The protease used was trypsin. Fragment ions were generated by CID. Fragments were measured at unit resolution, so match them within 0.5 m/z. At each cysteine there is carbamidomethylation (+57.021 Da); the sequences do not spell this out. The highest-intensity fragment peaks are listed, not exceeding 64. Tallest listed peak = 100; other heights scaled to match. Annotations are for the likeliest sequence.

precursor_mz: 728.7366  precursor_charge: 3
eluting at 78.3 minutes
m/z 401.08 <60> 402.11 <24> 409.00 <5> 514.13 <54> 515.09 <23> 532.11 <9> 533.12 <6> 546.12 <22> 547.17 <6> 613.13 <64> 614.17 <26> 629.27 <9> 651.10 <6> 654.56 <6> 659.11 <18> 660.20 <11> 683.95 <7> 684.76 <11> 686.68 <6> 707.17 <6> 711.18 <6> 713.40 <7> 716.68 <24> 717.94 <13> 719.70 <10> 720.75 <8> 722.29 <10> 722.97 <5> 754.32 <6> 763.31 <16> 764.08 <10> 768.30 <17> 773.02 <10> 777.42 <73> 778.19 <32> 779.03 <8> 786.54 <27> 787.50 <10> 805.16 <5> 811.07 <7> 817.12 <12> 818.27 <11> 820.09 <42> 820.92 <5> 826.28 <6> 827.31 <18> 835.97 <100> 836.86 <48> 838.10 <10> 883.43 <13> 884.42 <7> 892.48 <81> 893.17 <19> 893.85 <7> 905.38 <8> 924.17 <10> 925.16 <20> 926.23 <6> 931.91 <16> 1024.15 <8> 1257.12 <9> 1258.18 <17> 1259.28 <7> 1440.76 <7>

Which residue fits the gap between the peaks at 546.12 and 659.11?
The residue matching the gap of 112.99 is leucine or isoleucine (L/I), residue mass 113.08.

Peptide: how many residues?
It has 20 residues.

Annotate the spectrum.
m/z 401.08: y3 +PER
m/z 514.13: y4 +L
m/z 613.13: y5 +V
m/z 684.76: y12++
m/z 763.31: y14++ +GT
m/z 820.09: y15++ +I
m/z 905.38: y17++ +GI
m/z 546.12: b5
m/z 659.11: b6 +I
m/z 817.12: b8 +GT
m/z 629.27: b12++
m/z 786.54: b15++ +DSL
m/z 835.97: b16++ +V
m/z 892.48: b17++ +L
m/z 754.32: y14-H2O++
m/z 777.42: b15-H2O++
m/z 883.43: b17-H2O++
m/z 931.91: b18-H2O++
m/z 515.09: y4 iso1
m/z 547.17: b5 iso1
m/z 614.17: y5 iso1

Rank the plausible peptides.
{"FVEGIIGTPQLTDSLVLPER": "99%"}

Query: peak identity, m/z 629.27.
The signal at m/z 629.27 corresponds to b12++, namely the first 12 residues (FVEGIIGTPQLT), charge 2+.

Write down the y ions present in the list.
y3, y4, y5, y12, y14, y15 and y17.

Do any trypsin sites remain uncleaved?
Missed cleavages: none.